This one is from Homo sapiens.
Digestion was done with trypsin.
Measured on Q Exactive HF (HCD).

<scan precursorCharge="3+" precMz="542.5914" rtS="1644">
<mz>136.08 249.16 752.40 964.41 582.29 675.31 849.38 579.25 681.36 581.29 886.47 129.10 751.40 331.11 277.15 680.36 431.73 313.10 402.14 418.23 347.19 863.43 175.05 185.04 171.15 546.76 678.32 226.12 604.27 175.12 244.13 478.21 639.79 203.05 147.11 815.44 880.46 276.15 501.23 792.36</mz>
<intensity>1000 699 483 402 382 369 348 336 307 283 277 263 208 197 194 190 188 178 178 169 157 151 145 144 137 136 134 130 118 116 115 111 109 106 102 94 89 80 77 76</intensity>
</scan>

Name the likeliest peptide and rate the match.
{"YLAADKDGNVTC[+71.0371]ER": 0.99}

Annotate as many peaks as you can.
175.12 y1 +R, 478.21 y3 +C[+71.0371]E, 579.25 y4 +T, 678.32 y5 +V, 792.36 y6 +N, 849.38 y7 +G, 964.41 y8 +D, 546.76 y9^2+ +K, 604.27 y10^2+ +D, 639.79 y11^2+ +A, 675.31 y12^2+ +A, 277.15 b2 +YL, 249.16 a2, 244.13 int. DK, 136.08 Y immonium

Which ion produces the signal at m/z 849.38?
The peak at m/z 849.38 is the ion y7, which here means the last 7 residues (GNVTCER), charge 1+.

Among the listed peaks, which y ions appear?
y1, y3, y4, y5, y6, y7, y8, y9, y10, y11 and y12.